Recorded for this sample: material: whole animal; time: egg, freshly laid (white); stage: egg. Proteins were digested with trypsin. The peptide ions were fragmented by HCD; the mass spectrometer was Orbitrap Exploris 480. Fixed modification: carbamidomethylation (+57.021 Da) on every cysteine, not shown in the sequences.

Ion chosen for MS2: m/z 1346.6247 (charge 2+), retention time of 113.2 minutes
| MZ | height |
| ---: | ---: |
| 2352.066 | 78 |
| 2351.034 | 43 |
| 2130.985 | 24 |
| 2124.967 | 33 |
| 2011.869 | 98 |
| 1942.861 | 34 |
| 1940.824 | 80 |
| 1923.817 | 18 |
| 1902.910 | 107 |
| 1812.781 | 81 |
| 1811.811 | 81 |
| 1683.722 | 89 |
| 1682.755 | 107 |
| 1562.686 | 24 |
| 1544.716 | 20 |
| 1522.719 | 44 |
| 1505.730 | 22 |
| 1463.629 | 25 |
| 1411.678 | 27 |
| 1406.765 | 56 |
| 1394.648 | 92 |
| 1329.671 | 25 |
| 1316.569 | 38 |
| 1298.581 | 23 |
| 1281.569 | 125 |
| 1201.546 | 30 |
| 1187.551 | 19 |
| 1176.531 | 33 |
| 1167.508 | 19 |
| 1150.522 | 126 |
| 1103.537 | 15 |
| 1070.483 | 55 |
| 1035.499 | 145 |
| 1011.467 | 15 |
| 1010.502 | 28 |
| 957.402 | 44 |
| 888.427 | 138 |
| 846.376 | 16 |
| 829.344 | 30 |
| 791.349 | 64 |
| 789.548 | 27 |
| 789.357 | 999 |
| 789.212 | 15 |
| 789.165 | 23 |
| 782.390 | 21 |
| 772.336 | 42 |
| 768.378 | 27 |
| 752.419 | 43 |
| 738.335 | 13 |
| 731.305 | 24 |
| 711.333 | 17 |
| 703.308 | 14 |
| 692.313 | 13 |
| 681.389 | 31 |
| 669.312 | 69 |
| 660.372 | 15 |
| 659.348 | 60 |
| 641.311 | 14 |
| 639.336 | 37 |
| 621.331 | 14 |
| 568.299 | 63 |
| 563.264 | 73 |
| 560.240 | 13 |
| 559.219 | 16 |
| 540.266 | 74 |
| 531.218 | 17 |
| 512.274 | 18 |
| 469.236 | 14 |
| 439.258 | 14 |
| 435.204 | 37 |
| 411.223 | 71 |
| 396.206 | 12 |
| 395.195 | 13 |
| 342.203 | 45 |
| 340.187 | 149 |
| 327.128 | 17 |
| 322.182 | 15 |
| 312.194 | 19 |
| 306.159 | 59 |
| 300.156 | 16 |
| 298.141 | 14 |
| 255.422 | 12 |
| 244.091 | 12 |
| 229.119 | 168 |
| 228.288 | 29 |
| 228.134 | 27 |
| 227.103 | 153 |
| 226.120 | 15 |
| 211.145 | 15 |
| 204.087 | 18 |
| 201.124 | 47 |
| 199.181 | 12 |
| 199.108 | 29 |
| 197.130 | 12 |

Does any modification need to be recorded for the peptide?
None.

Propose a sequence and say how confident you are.
VEIPELAEECQLMDFVPEQEMR
Confidence in the match: secure, 99%

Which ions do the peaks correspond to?
306.159	y2
435.204	y3
563.264	y4
692.313	y5
789.357	y6
888.427	y7
1035.499	y8
1150.522	y9
1281.569	y10
1394.648	y11
1522.719	y12
1682.755	y13
1811.811	y14
1940.824	y15
2011.869	y16
2124.967	y17
2351.034	y19
229.119	b2
342.203	b3
439.258	b4
568.299	b5
681.389	b6
752.419	b7
1010.502	b9
1298.581	b11
1411.678	b12
772.336	y6-17
1923.817	y15-17
1167.508	y19-17(2+)
201.124	a2
197.130	internal VP
199.108	internal PE-28
211.145	internal IP
227.103	internal PE
340.187	internal EIP
411.223	internal PELA
540.266	internal PELAE
669.312	internal PELAEE

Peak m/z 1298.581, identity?
It is b11 at m/z 1298.581: the first 11 residues (VEIPELAEECQ), charge 1+.